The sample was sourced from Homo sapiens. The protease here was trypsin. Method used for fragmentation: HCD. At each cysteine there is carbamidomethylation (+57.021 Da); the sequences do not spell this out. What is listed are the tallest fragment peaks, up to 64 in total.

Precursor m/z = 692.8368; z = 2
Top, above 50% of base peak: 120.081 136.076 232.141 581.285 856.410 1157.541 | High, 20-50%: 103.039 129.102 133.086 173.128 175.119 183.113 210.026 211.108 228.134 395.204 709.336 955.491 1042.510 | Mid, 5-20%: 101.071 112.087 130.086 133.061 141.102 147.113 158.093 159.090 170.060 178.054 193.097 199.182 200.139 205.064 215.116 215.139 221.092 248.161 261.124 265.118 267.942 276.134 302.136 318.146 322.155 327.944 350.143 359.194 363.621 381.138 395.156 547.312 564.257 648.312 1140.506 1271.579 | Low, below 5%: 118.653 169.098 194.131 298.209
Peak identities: y1 at 175.119 | y2 at 232.141 | y3 at 395.204 | y4 at 581.285 | y5 at 709.336 | y6 at 856.410 | y8 at 1042.510 | y9 at 1157.541 | y10 at 1271.579 | b2 at 228.134 | y1-NH3 at 158.093 | y2-NH3 at 215.116 | y4-NH3 at 564.257 | y9-NH3 at 1140.506 | b2-NH3 at 211.108 | a2 at 200.139 | int(YG-CO) at 193.097 | int(YG) at 221.092 | int(FQ) at 276.134 | int(N[Deamidated]SV) at 302.136 | immonium Q at 101.071 | immonium R-NH3 at 112.087 | immonium F at 120.081 | immonium Y at 136.076 | immonium W at 159.090
Proposed peptide: LNN[Deamidated]SVFQWYGR (prob. 99%)
Chemical formula: C64H89N17O18
Precursor error: +1.4 ppm
Share of listed intensity explained: 62%
Bond coverage: 9 of 10
Protein: Dynein axonemal heavy chain 7 (DNAH7, Q8WXX0)
Protein positions: 652-662
Species: Homo sapiens
Measured neutral mass: 1383.659 Da
Residues the ladder does not order: S4-V5